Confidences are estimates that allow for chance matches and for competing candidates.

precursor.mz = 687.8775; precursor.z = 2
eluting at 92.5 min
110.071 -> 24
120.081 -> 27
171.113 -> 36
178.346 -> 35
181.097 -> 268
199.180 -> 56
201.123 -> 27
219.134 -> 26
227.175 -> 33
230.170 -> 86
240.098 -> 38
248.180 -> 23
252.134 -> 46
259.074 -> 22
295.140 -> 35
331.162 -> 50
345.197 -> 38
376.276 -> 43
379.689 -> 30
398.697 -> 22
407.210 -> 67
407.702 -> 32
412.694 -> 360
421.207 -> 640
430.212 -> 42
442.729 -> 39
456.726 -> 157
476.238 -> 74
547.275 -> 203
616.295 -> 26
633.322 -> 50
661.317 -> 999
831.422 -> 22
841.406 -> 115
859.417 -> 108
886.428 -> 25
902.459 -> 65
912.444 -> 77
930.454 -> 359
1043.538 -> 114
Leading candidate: (tmt)-DMANPTALLLS (firm, 99%)
Molecular formula: C57[13C]4H104N13[15N]O19S
Mass error: -1.7 ppm
Bonds covered: 8 of 10
Order taken from the database: P5-T6, L10-S11
Explained peaks: 661.317 = b4, 930.454 = b7, 547.275 = b3, 841.406 = b6-H2O, 1043.538 = b8, 859.417 = b6, 230.170 = tag ion, 912.444 = b7-H2O, 476.238 = b2, 902.459 = a7, 199.180 = int. LL-CO, 633.322 = a4, 345.197 = b1, 227.175 = int. LL, 201.123 = y2-H2O, 219.134 = y2, 831.422 = a6

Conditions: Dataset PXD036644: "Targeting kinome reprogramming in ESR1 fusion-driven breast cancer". Species in the dataset: Homo sapiens and Mus musculus. Sample details: material: patient-derived xenograft tumor; clinical group: ER-positive breast cancer; fraction: 05. Digestion of the proteins employed trypsin. Fragmentation: HCD; instrument: LTQ Orbitrap.